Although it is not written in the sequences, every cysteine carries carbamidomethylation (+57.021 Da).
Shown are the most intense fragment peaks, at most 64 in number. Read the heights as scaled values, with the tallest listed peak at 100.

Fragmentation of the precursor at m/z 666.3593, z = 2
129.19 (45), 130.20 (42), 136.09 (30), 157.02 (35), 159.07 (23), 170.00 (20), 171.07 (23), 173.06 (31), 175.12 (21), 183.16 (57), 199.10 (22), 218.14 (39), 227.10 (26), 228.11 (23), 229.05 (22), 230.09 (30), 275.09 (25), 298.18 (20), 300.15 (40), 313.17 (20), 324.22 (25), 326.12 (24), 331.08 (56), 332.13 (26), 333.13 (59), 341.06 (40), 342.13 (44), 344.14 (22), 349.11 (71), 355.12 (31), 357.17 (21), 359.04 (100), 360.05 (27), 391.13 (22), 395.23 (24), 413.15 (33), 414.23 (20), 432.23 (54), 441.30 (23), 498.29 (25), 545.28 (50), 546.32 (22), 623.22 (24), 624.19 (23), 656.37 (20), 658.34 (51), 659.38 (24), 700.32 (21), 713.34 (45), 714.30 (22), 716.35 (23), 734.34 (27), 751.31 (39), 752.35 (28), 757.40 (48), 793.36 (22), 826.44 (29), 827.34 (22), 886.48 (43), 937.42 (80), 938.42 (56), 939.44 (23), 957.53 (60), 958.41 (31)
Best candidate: ALPIWQEVGYR
ID confidence: 0.90
Lower-ranked matches: -
Calculated monoisotopic mass: 1330.7034 Da | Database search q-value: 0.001 | Species: Trichodesmium erythraeum | Precursor neutral mass: 1330.704 Da | Residues whose order the peaks leave open: A1-I4, E7-Y10
Matched peaks:
ion	m/z
imm. Y	136.09
a(2) or y(1)-H2O	157.02
imm. W	159.07
y(1)	175.12
b(4) or y(3)	395.23
y(5)	623.22
y(6)-NH3	734.34
y(6)	751.31
y(7)	937.42
y(7) M+1	938.42

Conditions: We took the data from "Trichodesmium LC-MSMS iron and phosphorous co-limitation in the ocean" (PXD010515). Sampled organism(s): Trichodesmium erythraeum IMS101. Experimental condition: strain: IMS101. Digest: trypsin. Recorded on Orbitrap Fusion. Fragments were measured at unit resolution, so match them within 0.5 m/z.